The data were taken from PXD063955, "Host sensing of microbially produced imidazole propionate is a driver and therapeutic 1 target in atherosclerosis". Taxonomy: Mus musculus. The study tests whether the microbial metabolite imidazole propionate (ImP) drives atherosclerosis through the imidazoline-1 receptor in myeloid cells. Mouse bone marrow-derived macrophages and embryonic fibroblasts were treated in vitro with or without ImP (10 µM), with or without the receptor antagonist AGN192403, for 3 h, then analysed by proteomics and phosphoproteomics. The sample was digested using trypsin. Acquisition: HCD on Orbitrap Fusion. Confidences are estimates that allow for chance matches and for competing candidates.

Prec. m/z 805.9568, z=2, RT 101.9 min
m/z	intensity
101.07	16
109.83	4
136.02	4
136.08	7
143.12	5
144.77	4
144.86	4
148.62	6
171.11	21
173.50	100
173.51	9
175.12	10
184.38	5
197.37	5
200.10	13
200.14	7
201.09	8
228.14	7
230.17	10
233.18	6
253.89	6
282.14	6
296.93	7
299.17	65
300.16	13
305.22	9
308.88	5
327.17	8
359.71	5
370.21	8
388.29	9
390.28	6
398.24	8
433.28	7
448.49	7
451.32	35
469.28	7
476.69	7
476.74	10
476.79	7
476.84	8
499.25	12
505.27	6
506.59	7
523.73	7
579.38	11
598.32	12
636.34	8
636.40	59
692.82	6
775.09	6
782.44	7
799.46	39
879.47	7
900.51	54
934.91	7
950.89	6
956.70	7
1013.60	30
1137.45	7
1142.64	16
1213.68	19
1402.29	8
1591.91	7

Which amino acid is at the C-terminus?
Lysine, symbol K.

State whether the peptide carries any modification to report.
Yes, namely a TMTpro tag on K12.

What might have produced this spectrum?
1. VAQVAEITYGQK(tmtpro): very high

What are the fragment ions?
* 101.07 = Imm-Q
* 136.08 = Imm-Y
* 143.12 = a2
* 171.11 = b2
* 200.10 = int(AQ)
* 200.14 = int(QV-CO)
* 201.09 = int(AE)
* 228.14 = int(QV)
* 282.14 = b3-NH3
* 299.17 = b3
* 300.16 = int(VAE)
* 305.22 = whole tag
* 370.21 = int(AQVA)
* 398.24 = b4
* 451.32 = y1
* 469.28 = b5
* 579.38 = y2
* 598.32 = b6
* 636.40 = y3
* 782.44 = y4-NH3
* 799.46 = y4
* 900.51 = y5
* 1013.60 = y6
* 1142.64 = y7
* 1213.68 = y8

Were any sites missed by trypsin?
None were missed.

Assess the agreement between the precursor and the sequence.
The computed m/z is 805.9573; the error is therefore -0.6 ppm.

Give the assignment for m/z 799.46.
The m/z 799.46 peak is y4, meaning the last 4 residues (YGQK), charge 1+.